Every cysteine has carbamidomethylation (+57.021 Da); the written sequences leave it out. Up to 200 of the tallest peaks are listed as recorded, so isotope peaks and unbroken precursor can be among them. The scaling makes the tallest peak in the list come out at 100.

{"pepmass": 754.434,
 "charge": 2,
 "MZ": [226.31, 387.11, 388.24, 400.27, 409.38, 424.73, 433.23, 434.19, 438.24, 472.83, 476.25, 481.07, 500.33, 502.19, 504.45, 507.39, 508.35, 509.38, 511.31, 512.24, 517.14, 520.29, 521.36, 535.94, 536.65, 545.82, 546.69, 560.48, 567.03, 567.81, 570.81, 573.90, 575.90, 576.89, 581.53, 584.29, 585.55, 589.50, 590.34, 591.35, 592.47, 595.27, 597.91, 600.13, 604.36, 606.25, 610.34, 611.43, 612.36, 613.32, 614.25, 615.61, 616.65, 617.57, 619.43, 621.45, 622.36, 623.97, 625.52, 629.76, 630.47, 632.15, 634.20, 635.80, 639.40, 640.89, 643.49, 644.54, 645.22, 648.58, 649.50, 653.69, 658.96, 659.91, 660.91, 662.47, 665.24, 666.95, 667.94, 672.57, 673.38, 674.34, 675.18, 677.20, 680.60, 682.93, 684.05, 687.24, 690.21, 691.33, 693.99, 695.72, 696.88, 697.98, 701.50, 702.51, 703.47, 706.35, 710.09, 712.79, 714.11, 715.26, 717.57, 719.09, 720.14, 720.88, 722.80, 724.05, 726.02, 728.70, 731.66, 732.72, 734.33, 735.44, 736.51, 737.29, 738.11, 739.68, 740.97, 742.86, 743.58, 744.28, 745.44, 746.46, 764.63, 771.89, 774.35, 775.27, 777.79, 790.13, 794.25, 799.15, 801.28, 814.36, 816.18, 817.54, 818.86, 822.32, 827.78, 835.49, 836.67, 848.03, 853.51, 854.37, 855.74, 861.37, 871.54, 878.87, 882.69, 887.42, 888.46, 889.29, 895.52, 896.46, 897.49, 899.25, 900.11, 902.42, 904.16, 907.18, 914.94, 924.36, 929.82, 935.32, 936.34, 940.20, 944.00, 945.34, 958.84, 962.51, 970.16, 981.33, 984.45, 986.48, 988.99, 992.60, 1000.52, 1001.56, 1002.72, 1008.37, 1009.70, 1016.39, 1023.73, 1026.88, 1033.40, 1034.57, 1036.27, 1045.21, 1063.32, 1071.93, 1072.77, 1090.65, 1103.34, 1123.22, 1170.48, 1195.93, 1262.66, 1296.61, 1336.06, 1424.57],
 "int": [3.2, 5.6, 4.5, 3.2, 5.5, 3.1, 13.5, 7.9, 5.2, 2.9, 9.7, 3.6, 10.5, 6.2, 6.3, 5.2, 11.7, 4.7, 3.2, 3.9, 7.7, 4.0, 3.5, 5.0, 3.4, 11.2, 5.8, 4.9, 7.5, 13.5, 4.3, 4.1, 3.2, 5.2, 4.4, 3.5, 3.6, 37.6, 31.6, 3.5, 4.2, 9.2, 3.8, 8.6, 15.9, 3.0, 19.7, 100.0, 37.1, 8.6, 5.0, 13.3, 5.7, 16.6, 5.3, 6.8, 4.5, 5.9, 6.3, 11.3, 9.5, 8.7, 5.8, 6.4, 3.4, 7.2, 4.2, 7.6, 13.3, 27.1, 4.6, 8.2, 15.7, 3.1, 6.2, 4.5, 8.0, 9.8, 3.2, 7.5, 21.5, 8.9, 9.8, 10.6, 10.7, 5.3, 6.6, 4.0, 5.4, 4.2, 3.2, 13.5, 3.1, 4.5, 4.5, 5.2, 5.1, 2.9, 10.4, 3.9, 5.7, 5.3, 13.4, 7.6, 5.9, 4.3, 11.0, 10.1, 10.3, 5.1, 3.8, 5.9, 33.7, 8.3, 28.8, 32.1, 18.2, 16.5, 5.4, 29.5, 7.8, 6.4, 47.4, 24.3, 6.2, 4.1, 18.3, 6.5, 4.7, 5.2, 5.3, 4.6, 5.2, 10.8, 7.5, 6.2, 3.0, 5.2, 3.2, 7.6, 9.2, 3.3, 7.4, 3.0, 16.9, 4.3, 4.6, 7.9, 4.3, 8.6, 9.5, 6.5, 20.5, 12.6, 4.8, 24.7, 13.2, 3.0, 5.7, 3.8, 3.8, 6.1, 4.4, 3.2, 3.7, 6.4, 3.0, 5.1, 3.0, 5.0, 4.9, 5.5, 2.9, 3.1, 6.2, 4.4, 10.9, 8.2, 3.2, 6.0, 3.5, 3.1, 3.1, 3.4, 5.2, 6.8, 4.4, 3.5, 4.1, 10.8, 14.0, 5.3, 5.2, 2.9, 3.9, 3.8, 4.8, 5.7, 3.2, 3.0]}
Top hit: IVSHALLTGVENVR
Reliability: 99%
Mods: none
Protein: GST N-terminal domain-containing protein (KP509_26G044400, A0A8T2RMT4)
Location: 409-422
Residues whose order the peaks leave open: I1-V2, S3-A5, G9-V10, E11-R14
Fragment assignments: {"517.14": "y4", "673.38": "y6", "774.35": "y7", "887.42": "y8", "1000.52": "y9", "648.58": "y12++", "508.35": "b5", "621.45": "b6", "734.33": "b7", "835.49": "b8", "745.44": "precursor-H2O++", "509.38": "b5 iso1", "674.34": "y6 iso1", "735.44": "b7 iso1", "775.27": "y7 iso1", "1001.56": "y9 iso1"}

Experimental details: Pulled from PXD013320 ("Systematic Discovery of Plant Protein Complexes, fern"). The sample analysed here came from Ceratopteris richardii. Experimental condition: run type: fraction series; material: frond extract; extract: native extract, size exclusion chromatography. Enzymatic digestion was performed using trypsin. Recorded on Orbitrap Fusion. MS2 resolution: low (0.5 m/z tolerance).